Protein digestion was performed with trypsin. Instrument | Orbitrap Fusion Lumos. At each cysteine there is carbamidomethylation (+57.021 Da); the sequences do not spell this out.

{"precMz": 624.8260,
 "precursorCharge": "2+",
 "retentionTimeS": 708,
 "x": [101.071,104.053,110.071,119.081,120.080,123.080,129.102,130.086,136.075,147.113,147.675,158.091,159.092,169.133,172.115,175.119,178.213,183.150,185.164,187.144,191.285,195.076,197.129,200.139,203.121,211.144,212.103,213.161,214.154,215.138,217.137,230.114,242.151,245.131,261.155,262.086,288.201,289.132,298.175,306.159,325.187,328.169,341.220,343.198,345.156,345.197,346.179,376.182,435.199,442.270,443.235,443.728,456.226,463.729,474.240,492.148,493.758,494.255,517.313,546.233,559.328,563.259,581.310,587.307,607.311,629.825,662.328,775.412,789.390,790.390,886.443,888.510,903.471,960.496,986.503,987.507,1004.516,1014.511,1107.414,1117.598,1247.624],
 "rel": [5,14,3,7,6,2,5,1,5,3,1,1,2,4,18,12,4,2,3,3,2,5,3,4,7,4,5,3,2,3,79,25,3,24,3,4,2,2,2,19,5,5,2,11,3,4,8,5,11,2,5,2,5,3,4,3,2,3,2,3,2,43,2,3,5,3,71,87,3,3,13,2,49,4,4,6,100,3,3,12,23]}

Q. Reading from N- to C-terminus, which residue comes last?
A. R, that is, arginine.

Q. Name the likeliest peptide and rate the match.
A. MLTQLVQEMR
How sure: secure, 99%

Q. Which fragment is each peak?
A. 175.119 (y1), 306.159 (y2), 435.199 (y3), 563.259 (y4), 662.328 (y5), 775.412 (y6), 903.471 (y7), 1004.516 (y8), 1117.598 (y9), 245.131 (b2), 346.179 (b3), 474.240 (b4), 158.091 (y1-NH3), 289.132 (y2-NH3), 546.233 (y4-NH3), 886.443 (y7-NH3), 443.235 (y7-H2O++), 443.728 (y7-NH3++), 986.503 (y8-H2O), 493.758 (y8-H2O++), 328.169 (b3-H2O), 456.226 (b4-H2O), 217.137 (a2), 185.164 (internal-LV-CO), 187.144 (internal-LT-CO), 197.129 (internal-LT-H2O), 212.103 (internal-TQ-H2O), 213.161 (internal-LV), 214.154 (internal-QL-CO), 215.138 (internal-LT), 230.114 (internal-TQ), 242.151 (internal-QL), 325.187 (internal-LTQ-H2O), 341.220 (internal-QLV), 343.198 (internal-LTQ), 101.071 (Q immonium), 104.053 (M immonium)